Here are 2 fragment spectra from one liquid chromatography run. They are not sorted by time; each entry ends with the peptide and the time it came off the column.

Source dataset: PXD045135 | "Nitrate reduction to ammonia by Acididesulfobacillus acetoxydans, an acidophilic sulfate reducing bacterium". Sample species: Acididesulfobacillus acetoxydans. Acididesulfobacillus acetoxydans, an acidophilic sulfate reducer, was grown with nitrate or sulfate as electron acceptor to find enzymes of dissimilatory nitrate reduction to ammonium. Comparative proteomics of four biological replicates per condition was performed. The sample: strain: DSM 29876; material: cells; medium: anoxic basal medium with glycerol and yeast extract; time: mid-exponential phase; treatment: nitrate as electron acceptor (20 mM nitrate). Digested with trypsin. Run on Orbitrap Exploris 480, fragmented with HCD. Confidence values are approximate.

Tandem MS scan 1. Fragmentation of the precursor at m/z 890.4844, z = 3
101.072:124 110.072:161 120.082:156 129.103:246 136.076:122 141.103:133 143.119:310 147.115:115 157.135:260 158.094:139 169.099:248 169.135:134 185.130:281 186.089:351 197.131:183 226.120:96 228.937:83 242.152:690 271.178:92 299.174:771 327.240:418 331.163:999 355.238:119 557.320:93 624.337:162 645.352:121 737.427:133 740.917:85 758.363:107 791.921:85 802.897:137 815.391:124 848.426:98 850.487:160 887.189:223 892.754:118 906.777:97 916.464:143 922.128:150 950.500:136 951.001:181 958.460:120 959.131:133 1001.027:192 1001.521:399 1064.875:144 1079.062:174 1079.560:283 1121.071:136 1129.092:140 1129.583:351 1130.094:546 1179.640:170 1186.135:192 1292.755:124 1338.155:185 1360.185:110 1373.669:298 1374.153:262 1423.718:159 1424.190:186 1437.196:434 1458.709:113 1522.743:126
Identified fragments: 147.115 -> y1 | 624.337 -> y5 | 737.427 -> y6 | 850.487 -> y7 | 1179.640 -> y10 | 1292.755 -> y11 | 950.500 -> y17++ | 1001.027 -> y18++ | 1079.062 -> y20++ | 1129.583 -> y21++ | 1186.135 -> y22++ | 186.089 -> b2 | 299.174 -> b3 | 129.103 -> y1-H2O | 791.921 -> y14-NH3++ | 1121.071 -> y21-NH3++ | 158.094 -> a2 | 271.178 -> a3 | 101.072 -> imm. Q | 136.076 -> imm. Y | 951.001 -> y17++ isotope | 1001.521 -> y18++ isotope | 1079.560 -> y20++ isotope | 1130.094 -> y21++ isotope
Possible sequences:
* NALITGVTGQDGSYLSELLLEKGYK (90%)
RT (min): 38.0

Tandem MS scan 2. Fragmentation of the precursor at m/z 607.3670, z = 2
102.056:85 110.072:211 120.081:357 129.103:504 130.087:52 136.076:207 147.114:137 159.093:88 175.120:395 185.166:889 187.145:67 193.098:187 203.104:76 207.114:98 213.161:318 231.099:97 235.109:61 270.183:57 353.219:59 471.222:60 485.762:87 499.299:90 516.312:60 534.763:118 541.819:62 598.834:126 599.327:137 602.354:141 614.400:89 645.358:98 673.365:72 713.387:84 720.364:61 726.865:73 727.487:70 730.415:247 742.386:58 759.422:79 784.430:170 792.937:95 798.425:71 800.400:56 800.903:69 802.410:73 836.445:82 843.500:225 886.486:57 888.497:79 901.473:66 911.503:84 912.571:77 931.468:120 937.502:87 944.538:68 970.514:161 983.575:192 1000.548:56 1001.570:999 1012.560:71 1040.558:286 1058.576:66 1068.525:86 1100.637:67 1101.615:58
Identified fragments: 147.114 -> y1 | 602.354 -> y5 | 730.415 -> y6 | 843.500 -> y7 | 1001.570 -> y9 | 1100.637 -> y10 | 213.161 -> b2 | 270.183 -> b3 | 129.103 -> y1-H2O | 130.087 -> y1-NH3 | 713.387 -> y6-NH3 | 541.819 -> y10-H2O++ | 353.219 -> b4-H2O | 937.502 -> b9-NH3 | 185.166 -> a2 | 471.222 -> internal IQND
Possible sequences:
* LVGTIQNDILK (99%)
RT (min): 24.7